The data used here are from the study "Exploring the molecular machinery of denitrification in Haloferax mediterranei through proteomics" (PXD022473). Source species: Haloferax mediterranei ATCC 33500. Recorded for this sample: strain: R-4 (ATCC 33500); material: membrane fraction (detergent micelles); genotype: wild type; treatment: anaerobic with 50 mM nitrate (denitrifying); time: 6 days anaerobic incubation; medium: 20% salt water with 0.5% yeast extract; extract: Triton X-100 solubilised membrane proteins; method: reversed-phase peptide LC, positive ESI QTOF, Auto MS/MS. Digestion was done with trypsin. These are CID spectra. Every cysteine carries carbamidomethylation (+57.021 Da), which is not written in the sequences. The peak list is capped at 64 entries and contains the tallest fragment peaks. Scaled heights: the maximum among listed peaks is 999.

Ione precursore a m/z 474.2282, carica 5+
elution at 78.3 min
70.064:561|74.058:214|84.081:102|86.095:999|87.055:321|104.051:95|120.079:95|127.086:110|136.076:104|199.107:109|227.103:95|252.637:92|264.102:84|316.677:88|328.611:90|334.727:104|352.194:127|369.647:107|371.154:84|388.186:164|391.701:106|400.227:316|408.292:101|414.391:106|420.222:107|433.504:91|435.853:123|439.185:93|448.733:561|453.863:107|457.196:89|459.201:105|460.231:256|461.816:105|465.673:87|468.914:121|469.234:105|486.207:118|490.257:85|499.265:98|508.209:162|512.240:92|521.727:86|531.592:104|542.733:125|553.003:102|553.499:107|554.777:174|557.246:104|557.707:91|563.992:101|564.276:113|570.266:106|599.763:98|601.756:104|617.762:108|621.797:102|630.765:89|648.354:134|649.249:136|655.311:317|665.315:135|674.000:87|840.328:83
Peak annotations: no ion series assigned
ID: unknown
Observed mass: 2366.105 Da